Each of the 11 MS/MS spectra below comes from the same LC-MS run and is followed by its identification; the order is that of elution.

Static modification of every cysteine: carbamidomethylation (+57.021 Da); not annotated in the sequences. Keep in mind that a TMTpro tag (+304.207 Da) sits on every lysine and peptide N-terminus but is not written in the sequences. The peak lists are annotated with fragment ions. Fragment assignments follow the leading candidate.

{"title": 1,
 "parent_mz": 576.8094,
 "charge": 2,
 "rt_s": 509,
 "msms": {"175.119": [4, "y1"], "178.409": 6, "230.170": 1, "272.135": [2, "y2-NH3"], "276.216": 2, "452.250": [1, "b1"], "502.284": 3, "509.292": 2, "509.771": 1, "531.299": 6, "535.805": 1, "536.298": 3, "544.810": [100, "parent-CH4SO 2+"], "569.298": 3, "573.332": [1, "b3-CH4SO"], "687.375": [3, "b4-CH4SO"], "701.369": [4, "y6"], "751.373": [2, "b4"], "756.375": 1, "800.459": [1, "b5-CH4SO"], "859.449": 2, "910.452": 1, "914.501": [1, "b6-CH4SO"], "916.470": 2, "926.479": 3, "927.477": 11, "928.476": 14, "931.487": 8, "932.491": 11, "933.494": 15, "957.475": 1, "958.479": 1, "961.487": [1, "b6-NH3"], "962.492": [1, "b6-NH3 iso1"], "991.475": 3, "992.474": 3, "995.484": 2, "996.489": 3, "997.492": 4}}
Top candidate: M[Oxidation]GQNLNR [highly likely]
Explained intensity: 51%; Protein match: Scaffold protein ILK (ILK, Q13418); Protein's organism: Homo sapiens

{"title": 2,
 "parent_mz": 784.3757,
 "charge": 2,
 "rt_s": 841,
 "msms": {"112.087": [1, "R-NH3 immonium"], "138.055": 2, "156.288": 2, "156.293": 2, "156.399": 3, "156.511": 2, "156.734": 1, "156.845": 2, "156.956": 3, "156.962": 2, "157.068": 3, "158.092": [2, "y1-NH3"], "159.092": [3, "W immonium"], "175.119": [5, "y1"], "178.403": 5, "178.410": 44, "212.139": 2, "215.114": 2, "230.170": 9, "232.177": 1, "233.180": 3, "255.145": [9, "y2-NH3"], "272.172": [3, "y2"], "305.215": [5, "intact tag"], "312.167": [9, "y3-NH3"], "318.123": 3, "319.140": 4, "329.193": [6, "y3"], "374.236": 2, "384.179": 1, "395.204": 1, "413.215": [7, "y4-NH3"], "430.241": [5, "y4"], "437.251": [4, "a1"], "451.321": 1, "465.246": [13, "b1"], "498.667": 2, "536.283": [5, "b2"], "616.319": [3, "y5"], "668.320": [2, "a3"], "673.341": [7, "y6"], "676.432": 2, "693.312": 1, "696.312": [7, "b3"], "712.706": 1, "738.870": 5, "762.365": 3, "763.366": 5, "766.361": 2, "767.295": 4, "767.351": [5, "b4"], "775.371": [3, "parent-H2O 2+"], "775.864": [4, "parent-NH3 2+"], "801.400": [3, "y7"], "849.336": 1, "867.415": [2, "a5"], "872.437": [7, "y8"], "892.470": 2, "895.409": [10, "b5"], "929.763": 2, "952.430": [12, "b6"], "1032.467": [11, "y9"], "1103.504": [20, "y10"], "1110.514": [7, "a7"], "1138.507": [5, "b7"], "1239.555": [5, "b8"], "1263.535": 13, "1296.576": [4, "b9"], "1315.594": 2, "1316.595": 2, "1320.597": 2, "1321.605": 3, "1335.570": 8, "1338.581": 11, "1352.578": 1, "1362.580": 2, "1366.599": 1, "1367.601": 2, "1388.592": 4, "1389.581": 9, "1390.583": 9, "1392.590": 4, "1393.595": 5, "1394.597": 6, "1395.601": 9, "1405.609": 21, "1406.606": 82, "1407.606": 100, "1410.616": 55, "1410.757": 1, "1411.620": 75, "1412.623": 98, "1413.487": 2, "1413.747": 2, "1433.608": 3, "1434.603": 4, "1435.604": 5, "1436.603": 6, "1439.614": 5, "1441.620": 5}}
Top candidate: CACAQGWTGPR [almost certain]
Explained intensity: 22%; Protein match: Neurogenic locus notch homolog protein 3 (NOTCH3, Q9UM47); Protein's organism: Homo sapiens

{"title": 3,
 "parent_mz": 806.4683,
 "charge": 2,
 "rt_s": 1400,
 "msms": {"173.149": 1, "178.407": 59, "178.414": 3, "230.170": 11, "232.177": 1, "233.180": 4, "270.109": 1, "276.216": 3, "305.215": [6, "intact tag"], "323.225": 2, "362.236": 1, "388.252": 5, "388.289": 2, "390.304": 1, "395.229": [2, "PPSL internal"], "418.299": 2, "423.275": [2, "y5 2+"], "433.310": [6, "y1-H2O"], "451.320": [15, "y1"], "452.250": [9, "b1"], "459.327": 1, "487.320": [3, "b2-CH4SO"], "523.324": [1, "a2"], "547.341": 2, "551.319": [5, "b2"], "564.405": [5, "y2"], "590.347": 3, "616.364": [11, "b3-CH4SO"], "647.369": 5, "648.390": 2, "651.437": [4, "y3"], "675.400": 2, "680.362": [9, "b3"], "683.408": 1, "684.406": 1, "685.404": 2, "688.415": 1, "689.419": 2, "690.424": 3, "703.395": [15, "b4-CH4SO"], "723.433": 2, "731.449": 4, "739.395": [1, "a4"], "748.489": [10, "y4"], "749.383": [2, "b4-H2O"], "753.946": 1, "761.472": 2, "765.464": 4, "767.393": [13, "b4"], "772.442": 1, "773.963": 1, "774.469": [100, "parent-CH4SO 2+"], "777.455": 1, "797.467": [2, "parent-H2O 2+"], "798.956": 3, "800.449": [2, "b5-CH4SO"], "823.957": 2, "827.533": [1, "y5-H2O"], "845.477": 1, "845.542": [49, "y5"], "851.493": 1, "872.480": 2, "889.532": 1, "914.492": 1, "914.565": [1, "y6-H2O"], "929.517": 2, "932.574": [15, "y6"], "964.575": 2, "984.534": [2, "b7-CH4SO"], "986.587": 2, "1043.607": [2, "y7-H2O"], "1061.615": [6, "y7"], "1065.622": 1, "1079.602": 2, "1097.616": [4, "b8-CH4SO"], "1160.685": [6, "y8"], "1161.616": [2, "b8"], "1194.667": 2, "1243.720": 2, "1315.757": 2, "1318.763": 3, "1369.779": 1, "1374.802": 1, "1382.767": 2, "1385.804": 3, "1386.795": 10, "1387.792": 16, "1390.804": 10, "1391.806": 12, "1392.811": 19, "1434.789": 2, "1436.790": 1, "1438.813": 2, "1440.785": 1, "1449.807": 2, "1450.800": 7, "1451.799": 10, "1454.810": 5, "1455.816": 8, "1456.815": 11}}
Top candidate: M[Oxidation]VESPPSLK [almost certain]
Explained intensity: 52%; Protein match: GDP-Man:Man(3)GlcNAc(2)-PP-Dol alpha-1,2-mannosyltransferase (ALG11, Q2TAA5); Protein's organism: Homo sapiens

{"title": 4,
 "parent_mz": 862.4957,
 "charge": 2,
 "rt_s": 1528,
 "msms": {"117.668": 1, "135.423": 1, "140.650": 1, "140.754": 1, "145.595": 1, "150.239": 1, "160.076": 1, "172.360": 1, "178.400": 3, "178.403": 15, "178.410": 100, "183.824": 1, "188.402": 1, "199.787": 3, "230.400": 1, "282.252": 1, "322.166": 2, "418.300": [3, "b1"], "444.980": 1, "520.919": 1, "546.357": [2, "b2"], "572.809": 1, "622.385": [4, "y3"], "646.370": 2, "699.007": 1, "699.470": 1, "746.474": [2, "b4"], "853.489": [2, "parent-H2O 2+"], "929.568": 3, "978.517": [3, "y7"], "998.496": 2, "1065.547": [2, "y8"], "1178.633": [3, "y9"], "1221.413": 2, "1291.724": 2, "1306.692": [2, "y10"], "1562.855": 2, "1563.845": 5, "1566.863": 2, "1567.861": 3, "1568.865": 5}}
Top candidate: LQLSGPSDGNK [highly likely]
Explained intensity: 12%; Protein match: Protein FAM171A2 (FAM171A2, A8MVW0); Protein's organism: Homo sapiens

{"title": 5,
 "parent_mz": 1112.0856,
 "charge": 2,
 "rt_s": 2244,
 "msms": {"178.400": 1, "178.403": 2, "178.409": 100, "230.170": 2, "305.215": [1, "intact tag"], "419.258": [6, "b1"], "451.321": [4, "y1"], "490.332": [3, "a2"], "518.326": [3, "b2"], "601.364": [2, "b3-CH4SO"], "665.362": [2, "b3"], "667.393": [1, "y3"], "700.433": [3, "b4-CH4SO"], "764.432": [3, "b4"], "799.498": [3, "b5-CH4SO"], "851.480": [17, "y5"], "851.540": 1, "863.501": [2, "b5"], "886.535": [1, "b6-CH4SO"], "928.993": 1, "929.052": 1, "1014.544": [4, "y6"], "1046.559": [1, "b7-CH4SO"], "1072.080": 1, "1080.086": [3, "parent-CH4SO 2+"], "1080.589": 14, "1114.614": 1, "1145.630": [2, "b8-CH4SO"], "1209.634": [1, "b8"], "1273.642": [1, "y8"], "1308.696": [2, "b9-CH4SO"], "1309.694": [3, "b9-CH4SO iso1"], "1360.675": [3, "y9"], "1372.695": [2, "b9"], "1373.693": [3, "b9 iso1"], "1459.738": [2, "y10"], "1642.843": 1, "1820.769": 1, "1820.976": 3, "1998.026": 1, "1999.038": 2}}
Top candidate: NVM[Oxidation]VVSCVYPSSEK [almost certain]
Explained intensity: 37%; Protein match: Serine/threonine-protein phosphatase 4 regulatory subunit 2 (PPP4R2, Q9NY27); Protein's organism: Homo sapiens

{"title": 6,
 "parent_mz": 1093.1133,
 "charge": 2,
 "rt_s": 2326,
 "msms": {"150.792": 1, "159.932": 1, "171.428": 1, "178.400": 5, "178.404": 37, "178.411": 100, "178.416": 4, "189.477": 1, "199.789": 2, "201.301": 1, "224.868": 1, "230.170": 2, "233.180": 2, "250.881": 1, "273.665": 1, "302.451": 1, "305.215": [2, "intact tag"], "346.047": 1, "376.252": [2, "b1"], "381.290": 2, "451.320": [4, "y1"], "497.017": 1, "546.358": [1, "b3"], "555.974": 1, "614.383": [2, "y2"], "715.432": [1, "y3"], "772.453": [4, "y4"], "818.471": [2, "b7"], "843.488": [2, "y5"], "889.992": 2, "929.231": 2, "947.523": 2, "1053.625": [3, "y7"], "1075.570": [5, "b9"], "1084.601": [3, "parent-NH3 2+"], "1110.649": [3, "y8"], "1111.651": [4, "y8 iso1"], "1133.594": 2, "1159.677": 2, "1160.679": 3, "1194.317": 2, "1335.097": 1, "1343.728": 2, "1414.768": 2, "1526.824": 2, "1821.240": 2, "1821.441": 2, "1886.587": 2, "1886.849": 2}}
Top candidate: AGLGGGTQEGPLAGTYK [highly likely]
Explained intensity: 16%; Protein match: Protein Shroom2 (SHROOM2, Q13796); Protein's organism: Homo sapiens

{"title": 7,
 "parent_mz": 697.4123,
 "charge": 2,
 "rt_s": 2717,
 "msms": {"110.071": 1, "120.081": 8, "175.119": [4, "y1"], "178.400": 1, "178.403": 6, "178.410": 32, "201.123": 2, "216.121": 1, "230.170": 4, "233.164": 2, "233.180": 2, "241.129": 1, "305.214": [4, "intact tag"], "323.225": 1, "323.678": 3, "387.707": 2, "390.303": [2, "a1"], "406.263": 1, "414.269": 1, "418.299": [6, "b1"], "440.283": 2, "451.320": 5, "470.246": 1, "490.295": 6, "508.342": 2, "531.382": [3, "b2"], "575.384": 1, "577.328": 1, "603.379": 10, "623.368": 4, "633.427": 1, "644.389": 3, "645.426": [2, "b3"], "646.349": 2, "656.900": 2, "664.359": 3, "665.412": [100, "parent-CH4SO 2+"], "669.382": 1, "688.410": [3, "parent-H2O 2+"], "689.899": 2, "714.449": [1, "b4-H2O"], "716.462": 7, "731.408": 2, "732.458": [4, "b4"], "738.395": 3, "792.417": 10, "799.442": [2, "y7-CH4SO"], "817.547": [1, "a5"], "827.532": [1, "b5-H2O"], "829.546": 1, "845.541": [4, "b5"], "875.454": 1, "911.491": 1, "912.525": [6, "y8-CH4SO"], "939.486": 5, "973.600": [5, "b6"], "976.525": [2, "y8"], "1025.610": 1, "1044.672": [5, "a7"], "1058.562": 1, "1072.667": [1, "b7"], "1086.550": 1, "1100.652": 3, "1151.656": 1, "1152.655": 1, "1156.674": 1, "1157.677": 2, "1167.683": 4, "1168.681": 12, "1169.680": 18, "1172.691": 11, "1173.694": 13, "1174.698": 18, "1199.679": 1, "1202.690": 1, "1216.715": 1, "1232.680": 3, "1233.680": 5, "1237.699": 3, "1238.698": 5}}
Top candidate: ILNSIQVM[Oxidation]R [highly likely]
Explained intensity: 38%; Protein match: Ephrin type-B receptor 2 (EPHB2, P29323); Protein's organism: Homo sapiens

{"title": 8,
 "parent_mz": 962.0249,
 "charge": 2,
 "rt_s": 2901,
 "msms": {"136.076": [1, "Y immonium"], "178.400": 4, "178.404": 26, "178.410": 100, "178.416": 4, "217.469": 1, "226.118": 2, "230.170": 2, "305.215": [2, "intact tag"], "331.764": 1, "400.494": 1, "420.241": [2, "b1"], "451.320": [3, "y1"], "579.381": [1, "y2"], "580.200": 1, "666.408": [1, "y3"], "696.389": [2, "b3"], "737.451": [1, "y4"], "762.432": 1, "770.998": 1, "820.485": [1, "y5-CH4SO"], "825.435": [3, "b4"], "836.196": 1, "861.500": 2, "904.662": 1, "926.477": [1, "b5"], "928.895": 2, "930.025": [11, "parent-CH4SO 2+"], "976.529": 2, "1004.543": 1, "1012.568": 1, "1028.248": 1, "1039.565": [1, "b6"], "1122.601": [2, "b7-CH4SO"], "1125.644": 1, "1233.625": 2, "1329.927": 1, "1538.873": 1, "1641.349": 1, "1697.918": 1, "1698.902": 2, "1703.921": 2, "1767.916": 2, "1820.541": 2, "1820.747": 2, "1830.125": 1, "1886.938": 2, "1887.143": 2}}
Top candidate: DYLETLM[Oxidation]ASQK [highly likely]
Explained intensity: 16%; Protein match: tRNA-dihydrouridine(47) synthase [NAD(P)(+)]-like (DUS3L, Q96G46); Protein's organism: Homo sapiens

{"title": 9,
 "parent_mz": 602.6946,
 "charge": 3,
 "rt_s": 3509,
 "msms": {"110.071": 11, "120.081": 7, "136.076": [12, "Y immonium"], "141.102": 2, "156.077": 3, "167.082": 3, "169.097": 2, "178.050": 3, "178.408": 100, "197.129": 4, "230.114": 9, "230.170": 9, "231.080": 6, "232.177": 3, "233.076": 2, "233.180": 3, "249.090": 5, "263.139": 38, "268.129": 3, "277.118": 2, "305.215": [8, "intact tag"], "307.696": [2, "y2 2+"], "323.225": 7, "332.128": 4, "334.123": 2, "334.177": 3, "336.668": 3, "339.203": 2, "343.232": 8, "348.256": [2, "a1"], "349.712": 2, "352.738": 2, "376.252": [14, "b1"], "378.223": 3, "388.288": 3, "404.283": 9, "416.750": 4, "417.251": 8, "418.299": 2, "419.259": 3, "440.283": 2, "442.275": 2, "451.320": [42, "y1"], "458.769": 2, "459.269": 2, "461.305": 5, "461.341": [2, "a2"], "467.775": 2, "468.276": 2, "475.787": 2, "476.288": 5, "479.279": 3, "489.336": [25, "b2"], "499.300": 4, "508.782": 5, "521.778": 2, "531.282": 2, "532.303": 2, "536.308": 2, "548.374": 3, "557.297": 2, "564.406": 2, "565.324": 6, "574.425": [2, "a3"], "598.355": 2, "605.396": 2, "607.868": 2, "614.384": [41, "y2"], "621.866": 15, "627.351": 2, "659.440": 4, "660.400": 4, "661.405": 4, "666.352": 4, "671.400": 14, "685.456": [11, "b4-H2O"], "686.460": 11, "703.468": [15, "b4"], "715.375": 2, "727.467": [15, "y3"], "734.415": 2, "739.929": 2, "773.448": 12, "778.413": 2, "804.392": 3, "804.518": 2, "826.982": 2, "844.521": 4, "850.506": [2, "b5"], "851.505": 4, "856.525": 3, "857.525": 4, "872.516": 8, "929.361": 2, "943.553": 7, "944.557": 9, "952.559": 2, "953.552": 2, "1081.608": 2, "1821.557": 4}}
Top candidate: AILTM[Oxidation]TQLYK [almost certain]
Explained intensity: 29%; Protein match: Symplekin (SYMPK, Q92797); Protein's organism: Homo sapiens

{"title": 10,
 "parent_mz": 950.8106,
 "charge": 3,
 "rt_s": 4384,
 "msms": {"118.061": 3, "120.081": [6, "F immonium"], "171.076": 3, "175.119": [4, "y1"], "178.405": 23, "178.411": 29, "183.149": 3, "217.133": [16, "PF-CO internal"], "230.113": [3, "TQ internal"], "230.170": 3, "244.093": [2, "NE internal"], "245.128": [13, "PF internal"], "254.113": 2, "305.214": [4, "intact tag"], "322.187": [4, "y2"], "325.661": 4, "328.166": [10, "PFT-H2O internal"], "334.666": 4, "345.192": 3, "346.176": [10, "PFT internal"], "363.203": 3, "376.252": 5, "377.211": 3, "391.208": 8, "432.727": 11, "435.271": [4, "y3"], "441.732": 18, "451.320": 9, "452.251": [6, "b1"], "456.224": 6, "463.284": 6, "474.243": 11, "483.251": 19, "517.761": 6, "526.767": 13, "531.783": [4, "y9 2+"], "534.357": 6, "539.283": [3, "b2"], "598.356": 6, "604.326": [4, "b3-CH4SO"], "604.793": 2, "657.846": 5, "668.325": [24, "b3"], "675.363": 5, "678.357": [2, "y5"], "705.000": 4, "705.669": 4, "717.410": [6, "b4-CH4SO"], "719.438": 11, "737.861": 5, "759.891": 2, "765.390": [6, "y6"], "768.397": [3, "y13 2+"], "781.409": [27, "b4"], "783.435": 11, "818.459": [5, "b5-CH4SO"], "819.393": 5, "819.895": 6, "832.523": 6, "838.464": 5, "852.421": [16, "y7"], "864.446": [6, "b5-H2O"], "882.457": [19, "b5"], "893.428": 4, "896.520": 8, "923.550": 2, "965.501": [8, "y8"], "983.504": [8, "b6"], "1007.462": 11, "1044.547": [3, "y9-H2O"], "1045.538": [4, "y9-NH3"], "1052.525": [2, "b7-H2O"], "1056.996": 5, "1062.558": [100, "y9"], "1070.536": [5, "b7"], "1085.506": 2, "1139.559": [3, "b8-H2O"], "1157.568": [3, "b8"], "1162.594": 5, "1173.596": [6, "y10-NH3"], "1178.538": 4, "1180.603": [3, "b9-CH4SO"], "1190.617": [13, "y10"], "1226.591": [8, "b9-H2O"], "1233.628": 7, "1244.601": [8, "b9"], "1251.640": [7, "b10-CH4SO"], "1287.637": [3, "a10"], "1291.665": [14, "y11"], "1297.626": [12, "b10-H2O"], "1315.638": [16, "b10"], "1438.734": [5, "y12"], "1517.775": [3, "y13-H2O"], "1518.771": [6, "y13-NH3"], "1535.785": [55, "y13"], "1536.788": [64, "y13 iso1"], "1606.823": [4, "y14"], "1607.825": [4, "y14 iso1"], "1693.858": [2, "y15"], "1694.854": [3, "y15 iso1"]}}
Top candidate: M[Oxidation]SEITTSSSAPFTQPLSSNEIFR [almost certain]
Explained intensity: 64%; Protein match: DNA-directed RNA polymerase III subunit RPC3 (POLR3C, Q9BUI4); Protein's organism: Homo sapiens

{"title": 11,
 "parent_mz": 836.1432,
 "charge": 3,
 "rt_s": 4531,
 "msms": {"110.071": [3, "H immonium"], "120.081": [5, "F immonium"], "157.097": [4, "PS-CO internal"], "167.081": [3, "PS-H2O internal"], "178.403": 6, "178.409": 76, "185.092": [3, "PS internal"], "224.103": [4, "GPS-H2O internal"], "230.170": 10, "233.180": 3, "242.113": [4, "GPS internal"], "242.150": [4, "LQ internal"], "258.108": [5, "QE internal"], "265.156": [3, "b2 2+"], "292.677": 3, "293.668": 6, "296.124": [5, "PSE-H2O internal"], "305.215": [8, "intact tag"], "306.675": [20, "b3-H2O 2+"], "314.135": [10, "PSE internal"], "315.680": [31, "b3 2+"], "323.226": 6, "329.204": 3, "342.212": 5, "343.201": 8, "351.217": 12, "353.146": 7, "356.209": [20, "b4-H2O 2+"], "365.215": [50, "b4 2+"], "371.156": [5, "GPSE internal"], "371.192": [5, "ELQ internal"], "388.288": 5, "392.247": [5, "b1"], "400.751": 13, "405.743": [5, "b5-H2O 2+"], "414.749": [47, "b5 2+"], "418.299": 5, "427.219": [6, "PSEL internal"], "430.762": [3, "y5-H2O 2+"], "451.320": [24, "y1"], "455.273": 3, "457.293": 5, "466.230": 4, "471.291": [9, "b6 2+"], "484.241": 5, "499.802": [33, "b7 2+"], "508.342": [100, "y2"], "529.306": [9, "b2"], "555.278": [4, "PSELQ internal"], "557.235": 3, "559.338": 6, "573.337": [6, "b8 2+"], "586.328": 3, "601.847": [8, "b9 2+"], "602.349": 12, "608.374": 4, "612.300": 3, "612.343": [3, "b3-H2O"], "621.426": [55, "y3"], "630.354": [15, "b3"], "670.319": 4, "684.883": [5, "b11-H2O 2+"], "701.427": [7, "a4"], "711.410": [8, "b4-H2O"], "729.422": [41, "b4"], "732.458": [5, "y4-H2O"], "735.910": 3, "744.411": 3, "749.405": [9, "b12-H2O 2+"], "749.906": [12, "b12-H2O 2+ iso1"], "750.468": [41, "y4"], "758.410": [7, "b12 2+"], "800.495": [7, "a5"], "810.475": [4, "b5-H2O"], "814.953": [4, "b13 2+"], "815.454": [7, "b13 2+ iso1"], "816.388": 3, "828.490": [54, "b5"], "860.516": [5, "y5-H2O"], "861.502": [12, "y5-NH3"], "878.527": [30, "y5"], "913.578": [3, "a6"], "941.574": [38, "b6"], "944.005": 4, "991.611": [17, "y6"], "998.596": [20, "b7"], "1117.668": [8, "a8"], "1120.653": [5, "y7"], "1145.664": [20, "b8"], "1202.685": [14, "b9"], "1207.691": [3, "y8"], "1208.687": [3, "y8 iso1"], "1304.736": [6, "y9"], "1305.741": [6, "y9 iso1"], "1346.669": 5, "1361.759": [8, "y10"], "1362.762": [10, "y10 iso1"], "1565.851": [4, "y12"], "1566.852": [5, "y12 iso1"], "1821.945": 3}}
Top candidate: SHTVVIGFGPSELQELGK [almost certain]
Explained intensity: 80%; Protein match: Outer kinetochore KNL1 complex subunit KNL1 (KNL1, Q8NG31); Protein's organism: Homo sapiens

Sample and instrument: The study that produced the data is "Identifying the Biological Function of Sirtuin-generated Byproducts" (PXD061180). Species: Homo sapiens. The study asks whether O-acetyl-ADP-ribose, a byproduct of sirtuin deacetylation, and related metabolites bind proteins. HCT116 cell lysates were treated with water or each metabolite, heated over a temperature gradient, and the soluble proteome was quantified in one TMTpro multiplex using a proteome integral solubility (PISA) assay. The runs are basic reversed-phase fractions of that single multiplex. Recorded for this sample: strain: HCT116; material: cell lysate; extract: soluble fraction after 48-58 °C heat gradient; multiplexed treatments: water control, O-acetyl-ADP-ribose, ADP-ribose, nicotinamide, NAD, AMP (1 mM each). Protease for the digest: trypsin. Acquisition details: instrument Orbitrap Fusion Lumos, fragmentation HCD.